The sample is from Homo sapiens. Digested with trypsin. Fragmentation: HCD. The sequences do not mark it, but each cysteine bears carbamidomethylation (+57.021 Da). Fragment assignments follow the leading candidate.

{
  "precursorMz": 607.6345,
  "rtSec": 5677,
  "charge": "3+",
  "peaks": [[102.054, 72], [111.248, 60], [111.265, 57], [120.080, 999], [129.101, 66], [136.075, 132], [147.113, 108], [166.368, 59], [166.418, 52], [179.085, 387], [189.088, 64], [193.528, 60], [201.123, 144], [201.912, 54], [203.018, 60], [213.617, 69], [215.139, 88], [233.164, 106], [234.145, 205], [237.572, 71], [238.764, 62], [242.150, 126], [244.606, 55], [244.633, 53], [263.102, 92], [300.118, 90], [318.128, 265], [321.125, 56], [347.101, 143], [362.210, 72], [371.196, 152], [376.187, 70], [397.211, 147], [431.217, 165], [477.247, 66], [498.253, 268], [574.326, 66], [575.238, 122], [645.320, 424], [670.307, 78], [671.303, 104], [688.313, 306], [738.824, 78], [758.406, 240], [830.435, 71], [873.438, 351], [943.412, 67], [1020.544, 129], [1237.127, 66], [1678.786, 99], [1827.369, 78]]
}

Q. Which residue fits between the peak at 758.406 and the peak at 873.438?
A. The residue mass of aspartate (D) is 115.027, which matches the gap of 115.032.

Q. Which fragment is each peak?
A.
ion	m/z
y_1	147.113
y_2	234.145
y_3	397.211
y_4	498.253
y_5	645.320
y_6	758.406
y_7	873.438
b_2	189.088
b_3	318.128
b_4	431.217
b_6	688.313
y_1-18	129.101
y_6-17^2	371.196
b_3-18	300.118
b_6-18	670.307
int. IQ	242.150
int. FD	263.102
int. LFD	376.187
immonium E	102.054
immonium F	120.080
immonium Y	136.075

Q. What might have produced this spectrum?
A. TSEIQELFDIFTYSK - 0.99